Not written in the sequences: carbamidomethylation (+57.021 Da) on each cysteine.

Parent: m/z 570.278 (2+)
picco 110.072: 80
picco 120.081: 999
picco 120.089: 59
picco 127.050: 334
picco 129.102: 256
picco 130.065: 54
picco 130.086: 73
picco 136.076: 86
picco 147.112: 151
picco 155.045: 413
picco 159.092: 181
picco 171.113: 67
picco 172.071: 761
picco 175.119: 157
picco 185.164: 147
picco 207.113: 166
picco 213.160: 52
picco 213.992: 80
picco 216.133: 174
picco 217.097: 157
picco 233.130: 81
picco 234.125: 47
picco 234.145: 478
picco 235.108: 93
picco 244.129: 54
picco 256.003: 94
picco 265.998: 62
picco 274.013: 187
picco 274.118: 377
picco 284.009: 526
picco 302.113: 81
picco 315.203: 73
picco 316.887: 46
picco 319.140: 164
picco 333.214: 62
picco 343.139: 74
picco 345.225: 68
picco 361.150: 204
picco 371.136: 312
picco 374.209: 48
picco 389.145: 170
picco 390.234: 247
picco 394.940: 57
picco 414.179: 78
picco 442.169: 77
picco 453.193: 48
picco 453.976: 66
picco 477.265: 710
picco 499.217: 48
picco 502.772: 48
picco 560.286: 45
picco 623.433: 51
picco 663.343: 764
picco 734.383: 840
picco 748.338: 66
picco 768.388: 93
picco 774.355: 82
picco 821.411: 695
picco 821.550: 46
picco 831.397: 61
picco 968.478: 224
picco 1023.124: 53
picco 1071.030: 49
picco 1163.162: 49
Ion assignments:
120.081,Imm-F
734.383,y7
663.343,y6
172.071,b2
477.265,y5
821.411,y8
234.145,y2
155.045,b2-NH3
274.118,internal WS
129.102,y1-H2O
390.234,y4
968.478,y9
159.092,Imm-W
216.133,y2-H2O
389.145,b4-NH3
207.113,internal FS-CO
319.140,b3
217.097,internal FS-H2O
147.112,y1
235.108,internal FS
302.113,b3-NH3
130.086,y1-NH3
315.203,y3-H2O
333.214,y3
244.129,internal SGV
Interpretation: GNFSAWSGVSK (confidence 99%)
Modified residues: none
Molecular formula: C51H74N14O16
Calculated mass: 1138.5407 Da
Share of listed intensity explained: 68%
Backbone bonds with an ion: 9 of 10
From protein: Cytokine receptor common subunit gamma (IL2RG, P31785)
Position in protein: 305-315
Observed mass: 1138.541 Da
Order taken from the database: G1-N2

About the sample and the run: The sample was taken from Homo sapiens. Fragmentation used: HCD.